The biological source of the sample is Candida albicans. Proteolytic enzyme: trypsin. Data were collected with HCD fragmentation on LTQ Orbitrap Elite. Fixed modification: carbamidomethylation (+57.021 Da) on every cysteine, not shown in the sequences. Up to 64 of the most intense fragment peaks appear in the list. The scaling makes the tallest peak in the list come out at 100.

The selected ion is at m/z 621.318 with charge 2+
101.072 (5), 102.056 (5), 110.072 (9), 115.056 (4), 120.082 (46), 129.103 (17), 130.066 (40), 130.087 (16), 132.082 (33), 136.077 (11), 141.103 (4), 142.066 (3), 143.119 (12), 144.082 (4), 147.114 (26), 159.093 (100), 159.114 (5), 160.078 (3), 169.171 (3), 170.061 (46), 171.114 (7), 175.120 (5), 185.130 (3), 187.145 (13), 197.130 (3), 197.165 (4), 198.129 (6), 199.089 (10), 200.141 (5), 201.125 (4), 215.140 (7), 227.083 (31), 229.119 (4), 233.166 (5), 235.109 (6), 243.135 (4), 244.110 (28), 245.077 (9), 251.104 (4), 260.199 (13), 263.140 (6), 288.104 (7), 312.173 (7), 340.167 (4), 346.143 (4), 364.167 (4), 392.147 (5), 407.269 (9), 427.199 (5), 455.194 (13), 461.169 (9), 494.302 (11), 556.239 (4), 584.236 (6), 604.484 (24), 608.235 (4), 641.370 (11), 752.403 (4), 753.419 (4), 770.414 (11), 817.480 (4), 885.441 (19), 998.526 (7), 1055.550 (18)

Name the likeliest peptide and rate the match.
WGIDEFSFIK
How sure: high, 99%

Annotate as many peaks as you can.
102.056: immonium E, 120.082: immonium F, 129.103: y1-H2O, 130.087: y1-NH3, 143.119: internal-GI-CO, 147.114: y1, 159.093: immonium W, 171.114: internal-GI, 201.125: internal-ID-CO, 229.119: internal-ID, 235.109: internal-FS, 244.110: b2, 245.077: internal-DE, 260.199: y2, 392.147: internal-DEF, 407.269: y3, 494.302: y4, 641.370: y5, 752.403: y6-H2O, 770.414: y6, 885.441: y7, 998.526: y8, 1055.550: y9